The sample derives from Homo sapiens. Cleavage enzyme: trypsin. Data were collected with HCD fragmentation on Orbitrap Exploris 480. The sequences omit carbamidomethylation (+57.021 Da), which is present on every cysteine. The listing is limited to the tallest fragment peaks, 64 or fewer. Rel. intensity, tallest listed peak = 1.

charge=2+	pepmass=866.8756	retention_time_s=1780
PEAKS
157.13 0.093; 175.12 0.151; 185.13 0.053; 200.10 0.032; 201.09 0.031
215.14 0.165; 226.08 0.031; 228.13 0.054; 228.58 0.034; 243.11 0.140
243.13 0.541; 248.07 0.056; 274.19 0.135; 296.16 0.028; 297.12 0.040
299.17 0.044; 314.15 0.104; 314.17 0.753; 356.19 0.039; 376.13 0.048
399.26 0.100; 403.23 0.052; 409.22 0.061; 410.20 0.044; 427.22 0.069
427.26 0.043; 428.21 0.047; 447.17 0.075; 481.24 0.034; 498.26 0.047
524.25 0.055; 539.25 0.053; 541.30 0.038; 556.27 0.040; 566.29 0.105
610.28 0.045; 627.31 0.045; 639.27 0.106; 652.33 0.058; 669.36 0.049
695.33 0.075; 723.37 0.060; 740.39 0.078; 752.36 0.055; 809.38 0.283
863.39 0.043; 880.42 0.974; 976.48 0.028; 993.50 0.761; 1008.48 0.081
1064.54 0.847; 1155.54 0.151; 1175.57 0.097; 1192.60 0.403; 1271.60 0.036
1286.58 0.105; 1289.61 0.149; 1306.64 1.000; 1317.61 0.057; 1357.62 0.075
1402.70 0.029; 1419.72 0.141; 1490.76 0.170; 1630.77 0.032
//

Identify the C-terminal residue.
Arginine, i.e. R.

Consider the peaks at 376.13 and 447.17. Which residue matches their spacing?
Gap 71.04: alanine (A), residue mass 71.04.

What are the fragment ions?
175.12 = y1, 409.22 = y3, 524.25 = y4, 639.27 = y5, 752.36 = y6, 880.42 = y7, 1008.48 = y8, 1155.54 = y9, 1286.58 = y10, 1357.62 = y11, 248.07 = b2, 376.13 = b3, 447.17 = b4, 863.39 = y7-NH3

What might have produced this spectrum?
SCQAMFQQIN[+0.9840]DSFR
Confidence in the match: confident
Alternative assignments: n/a